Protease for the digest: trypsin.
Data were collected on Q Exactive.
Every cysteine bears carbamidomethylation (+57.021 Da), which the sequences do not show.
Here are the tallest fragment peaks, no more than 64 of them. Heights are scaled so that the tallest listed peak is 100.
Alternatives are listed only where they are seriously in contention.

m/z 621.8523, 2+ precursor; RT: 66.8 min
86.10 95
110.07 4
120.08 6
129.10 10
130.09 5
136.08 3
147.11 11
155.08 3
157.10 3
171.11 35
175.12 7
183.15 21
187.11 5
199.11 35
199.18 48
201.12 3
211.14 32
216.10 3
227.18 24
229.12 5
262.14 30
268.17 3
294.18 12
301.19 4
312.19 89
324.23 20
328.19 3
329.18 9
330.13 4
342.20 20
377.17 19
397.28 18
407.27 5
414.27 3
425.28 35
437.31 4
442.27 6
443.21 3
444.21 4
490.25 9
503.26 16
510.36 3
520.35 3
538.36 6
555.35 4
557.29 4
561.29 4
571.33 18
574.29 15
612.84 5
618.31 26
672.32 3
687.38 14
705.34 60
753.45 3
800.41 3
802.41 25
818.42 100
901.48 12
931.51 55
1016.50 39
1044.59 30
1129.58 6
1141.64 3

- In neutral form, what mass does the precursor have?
  It is 1241.690 Da, since (m/z − 1.00728) × 2 gives that value.

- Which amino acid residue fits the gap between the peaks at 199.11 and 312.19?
  The spacing of 113.08 matches leucine or isoleucine (L/I), whose residue mass is 113.08.

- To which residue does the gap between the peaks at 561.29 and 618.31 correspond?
  Delta = 57.02; match: glycine (G) (residue mass 57.02).

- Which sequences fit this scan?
    TPLIISGAIDDK (99%)

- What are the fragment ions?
  - y1, 147.11
- y2, 262.14
- y3, 377.17
- y4, 490.25
- y5, 561.29
- y6, 618.31
- y7, 705.34
- y8, 818.42
- y9, 931.51
- y10, 1044.59
- y11, 1141.64
- y11^2+, 571.33
- b2, 199.11
- b3, 312.19
- b4, 425.28
- b5, 538.36
- b8, 753.45
- y1-H2O, 129.10
- y1-NH3, 130.09
- y8-H2O, 800.41
- b3-H2O, 294.18
- b4-H2O, 407.27
- b5-H2O, 520.35
- a2, 171.11
- a4, 397.28
- a5, 510.36
- prec-H2O^2+, 612.84
- int(PL-CO), 183.15
- int(IS), 201.12
- int(PL), 211.14
- int(SGA), 216.10
- int(ID), 229.12
- int(PLI), 324.23
- int(ISGA), 329.18
- int(PLII), 437.31
- immonium L/I, 86.10
Likely interfering peptide: ILDVDLAGAAER, charge 2, m/z 621.84; its peaks: y1 175.12, b2 227.18, b3 342.20, y5 503.26, y6 574.29, y7 687.38, y8 802.41, y9 901.48, y10 1016.50, y11 1129.58